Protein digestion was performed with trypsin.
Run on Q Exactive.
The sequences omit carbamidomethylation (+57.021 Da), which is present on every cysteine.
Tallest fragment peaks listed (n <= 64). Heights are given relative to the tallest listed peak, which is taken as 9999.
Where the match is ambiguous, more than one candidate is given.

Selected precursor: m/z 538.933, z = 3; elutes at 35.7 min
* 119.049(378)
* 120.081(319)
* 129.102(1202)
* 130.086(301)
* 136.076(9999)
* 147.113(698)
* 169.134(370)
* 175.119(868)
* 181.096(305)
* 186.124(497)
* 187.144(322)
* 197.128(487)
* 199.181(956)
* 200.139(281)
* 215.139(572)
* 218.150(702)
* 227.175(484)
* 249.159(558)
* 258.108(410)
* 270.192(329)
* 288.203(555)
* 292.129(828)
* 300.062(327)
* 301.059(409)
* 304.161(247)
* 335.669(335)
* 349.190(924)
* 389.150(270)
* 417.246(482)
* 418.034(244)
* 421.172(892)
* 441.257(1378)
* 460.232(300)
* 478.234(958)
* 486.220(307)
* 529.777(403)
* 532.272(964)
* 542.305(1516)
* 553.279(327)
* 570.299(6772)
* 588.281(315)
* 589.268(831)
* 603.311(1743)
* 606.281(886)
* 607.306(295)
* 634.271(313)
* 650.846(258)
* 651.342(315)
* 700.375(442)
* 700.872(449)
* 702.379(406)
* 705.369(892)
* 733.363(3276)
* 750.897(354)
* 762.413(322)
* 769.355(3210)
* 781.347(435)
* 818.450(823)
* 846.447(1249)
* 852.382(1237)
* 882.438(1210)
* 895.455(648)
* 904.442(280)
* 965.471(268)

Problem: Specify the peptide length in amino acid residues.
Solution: 13 residues in total.

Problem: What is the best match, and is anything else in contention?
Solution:
* RLGNEYLYQEMAK (0.90)

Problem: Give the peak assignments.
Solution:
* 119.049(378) unknown
* 120.081(319) unknown
* 129.102(1202) y1-H2O
* 130.086(301) y1-NH3
* 136.076(9999) imm. Y
* 147.113(698) y1
* 169.134(370) unknown
* 175.119(868) unknown
* 181.096(305) unknown
* 186.124(497) unknown
* 187.144(322) unknown
* 197.128(487) unknown
* 199.181(956) unknown
* 200.139(281) y2-H2O
* 215.139(572) unknown
* 218.150(702) y2
* 227.175(484) unknown
* 249.159(558) unknown
* 258.108(410) internal QE
* 270.192(329) b2
* 288.203(555) unknown
* 292.129(828) internal YQ
* 300.062(327) unknown
* 301.059(409) unknown
* 304.161(247) unknown
* 335.669(335) unknown
* 349.190(924) y3
* 389.150(270) internal QEM
* 417.246(482) unknown
* 418.034(244) unknown
* 421.172(892) internal YQE
* 441.257(1378) b4
* 460.232(300) unknown
* 478.234(958) y4
* 486.220(307) unknown
* 529.777(403) unknown
* 532.272(964) unknown
* 542.305(1516) a5
* 553.279(327) b5-NH3
* 570.299(6772) b5
* 588.281(315) y5-H2O
* 589.268(831) y5-NH3
* 603.311(1743) unknown
* 606.281(886) unknown
* 607.306(295) unknown
* 634.271(313) unknown
* 650.846(258) unknown
* 651.342(315) unknown
* 700.375(442) unknown
* 700.872(449) unknown
* 702.379(406) unknown
* 705.369(892) a6
* 733.363(3276) b6
* 750.897(354) unknown
* 762.413(322) unknown
* 769.355(3210) y6
* 781.347(435) unknown
* 818.450(823) a7
* 846.447(1249) b7
* 852.382(1237) unknown
* 882.438(1210) y7
* 895.455(648) unknown
* 904.442(280) unknown
* 965.471(268) unknown